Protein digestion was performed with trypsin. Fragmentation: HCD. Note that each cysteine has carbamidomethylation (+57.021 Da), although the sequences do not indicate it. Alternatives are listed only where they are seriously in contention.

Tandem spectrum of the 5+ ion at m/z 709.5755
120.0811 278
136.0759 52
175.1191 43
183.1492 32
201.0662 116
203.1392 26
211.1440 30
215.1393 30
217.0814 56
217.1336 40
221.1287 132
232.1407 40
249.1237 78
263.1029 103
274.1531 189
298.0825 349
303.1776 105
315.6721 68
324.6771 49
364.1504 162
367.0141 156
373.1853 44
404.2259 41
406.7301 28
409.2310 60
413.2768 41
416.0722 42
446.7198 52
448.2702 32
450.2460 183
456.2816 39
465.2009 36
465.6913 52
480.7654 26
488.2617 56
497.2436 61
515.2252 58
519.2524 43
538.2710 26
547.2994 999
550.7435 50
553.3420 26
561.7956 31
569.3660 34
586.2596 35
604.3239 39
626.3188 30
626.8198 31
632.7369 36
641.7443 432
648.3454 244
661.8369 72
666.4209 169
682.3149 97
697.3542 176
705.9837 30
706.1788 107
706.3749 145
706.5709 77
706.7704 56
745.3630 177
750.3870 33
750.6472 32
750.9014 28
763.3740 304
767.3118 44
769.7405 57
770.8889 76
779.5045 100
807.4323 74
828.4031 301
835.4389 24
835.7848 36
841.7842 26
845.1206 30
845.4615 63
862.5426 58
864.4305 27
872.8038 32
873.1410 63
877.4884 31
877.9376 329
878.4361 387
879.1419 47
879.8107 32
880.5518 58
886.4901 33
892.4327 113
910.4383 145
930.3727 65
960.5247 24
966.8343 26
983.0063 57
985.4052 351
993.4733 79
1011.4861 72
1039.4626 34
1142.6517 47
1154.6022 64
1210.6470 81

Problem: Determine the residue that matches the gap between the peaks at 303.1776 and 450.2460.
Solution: The gap comes to 147.0684. The residue that fits is phenylalanine (F), residue mass 147.0684.

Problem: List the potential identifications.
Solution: YRKHNLYFEAAFDVPLKVDLITFDTPFAGR (confidence 99%)

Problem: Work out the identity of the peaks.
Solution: {"120.0811": "F immonium", "136.0759": "Y immonium", "175.1191": "y1", "183.1492": "int. PL-CO", "211.1440": "int. PL", "215.1393": "int. IT", "217.0814": "int. DT", "221.1287": "int. TF-CO", "232.1407": "y2", "249.1237": "int. TF", "263.1029": "int. FD", "274.1531": "y5++", "303.1776": "y3", "315.6721": "y6-H2O++", "324.6771": "y6++", "364.1504": "int. TFD", "373.1853": "y7-H2O++", "406.7301": "b6++", "446.7198": "y8-H2O++", "448.2702": "b3", "450.2460": "y4", "456.2816": "int. LKVD", "465.2009": "int. TFDT", "488.2617": "b7++", "497.2436": "y9-H2O++", "547.2994": "y5", "561.7956": "b8++", "626.3188": "b9++", "626.8198": "b9++ iso1", "648.3454": "y6", "661.8369": "b10++", "666.4209": "int. PLKVDL", "697.3542": "b11++", "745.3630": "y7-H2O", "763.3740": "y7", "769.7405": "b19+++", "770.8889": "b12++", "807.4323": "b20+++", "828.4031": "b13++", "845.1206": "b21+++", "845.4615": "b21+++ iso1", "877.9376": "b14++", "878.4361": "b14++ iso1", "886.4901": "y16-H2O++", "892.4327": "y8-H2O", "910.4383": "y8", "983.0063": "b16++", "993.4733": "y9-H2O", "1011.4861": "y9", "1210.6470": "b20++"}